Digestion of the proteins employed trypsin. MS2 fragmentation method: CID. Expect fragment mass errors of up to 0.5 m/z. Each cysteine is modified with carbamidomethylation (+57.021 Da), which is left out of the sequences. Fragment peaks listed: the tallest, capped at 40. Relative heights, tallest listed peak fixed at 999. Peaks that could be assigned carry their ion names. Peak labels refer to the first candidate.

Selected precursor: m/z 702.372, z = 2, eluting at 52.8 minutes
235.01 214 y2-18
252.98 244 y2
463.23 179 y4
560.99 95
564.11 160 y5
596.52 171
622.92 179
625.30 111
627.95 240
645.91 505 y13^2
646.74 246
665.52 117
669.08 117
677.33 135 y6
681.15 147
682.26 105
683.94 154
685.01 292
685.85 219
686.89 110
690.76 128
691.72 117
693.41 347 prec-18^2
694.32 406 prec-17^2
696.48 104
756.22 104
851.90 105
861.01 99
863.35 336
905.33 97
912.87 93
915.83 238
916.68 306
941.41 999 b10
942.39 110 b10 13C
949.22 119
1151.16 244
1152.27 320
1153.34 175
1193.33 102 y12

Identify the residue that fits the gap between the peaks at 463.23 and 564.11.
The peaks are 100.88 apart, matching threonine (T) with residue mass 101.05.

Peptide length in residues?
A total of 14 residues.

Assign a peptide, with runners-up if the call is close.
  IPSGGPSMITPLPH 99%

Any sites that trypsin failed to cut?
No, none.

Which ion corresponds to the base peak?
m/z 941.41 corresponds to b10, i.e. the first 10 residues (IPSGGPSMIT), charge 1+.

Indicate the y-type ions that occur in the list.
y2, y4, y5, y6, y12 and y13.